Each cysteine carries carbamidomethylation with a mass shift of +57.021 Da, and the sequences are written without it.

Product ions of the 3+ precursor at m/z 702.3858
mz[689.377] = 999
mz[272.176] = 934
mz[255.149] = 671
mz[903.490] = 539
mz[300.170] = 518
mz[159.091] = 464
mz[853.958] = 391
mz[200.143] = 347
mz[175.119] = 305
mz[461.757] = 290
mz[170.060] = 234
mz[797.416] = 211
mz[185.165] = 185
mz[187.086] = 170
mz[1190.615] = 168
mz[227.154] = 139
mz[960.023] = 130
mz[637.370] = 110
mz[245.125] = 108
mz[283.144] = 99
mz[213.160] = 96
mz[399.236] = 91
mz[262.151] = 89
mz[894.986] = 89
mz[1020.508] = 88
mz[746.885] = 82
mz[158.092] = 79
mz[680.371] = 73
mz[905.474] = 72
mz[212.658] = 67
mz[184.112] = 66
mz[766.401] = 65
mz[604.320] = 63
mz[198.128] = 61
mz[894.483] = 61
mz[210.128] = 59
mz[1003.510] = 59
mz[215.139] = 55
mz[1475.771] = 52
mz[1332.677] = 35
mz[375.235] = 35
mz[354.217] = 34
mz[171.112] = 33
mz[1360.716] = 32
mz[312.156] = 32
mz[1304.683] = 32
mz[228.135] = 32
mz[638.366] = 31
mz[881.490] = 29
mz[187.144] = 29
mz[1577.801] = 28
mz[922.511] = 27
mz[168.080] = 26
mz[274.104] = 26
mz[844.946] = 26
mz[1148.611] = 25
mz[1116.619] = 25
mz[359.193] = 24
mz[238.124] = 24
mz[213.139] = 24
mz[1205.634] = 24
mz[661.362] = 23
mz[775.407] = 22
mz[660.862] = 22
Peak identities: y1-NH3 158.092, imm. W 159.091, internal GL 171.112, y1 175.119, internal LV-CO 185.165, internal LT-CO 187.144, internal LV 213.160, internal LT 215.139, internal GLG 228.135, y2-NH3 245.125, y2 262.151, a2 272.176, internal TDG 274.104, b2 300.170, y3 375.235, b3 399.236, y7^2+ 461.757, y10^2+ 604.320, y5 637.370, y11^2+ 660.862, b12-H2O^2+ 661.362, y12-H2O^2+ 680.371, y12^2+ 689.377, y13^2+ 746.885, y6 766.401, y14^2+ 797.416, y15-H2O^2+ 844.946, y15^2+ 853.958, y16-H2O^2+ 894.483, y16-NH3^2+ 894.986, y16^2+ 903.490, y7-NH3 905.474, y7 922.511, y17^2+ 960.023, y8-NH3 1020.508, y10-NH3 1190.615, y12-NH3 1360.716
Match: WLVLTDGLGLDREYVISR, probability 99%
Modified residues: none
Precursor error: +1.8 ppm
Bond coverage: 14 of 17
Observed mass: 2104.136 Da
Residues whose order the peaks leave open: G9-D11, Y14-V15

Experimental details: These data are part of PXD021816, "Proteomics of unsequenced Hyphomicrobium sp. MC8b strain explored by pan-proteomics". Species of origin: Hyphomicrobium sp. MC8b. Sample conditions: strain: MC8b; material: cells; medium: mineral minimal medium; time: exponential phase; genome: PRJEB40967. Cleaved with trypsin. The mass spectrometer was Q Exactive HF.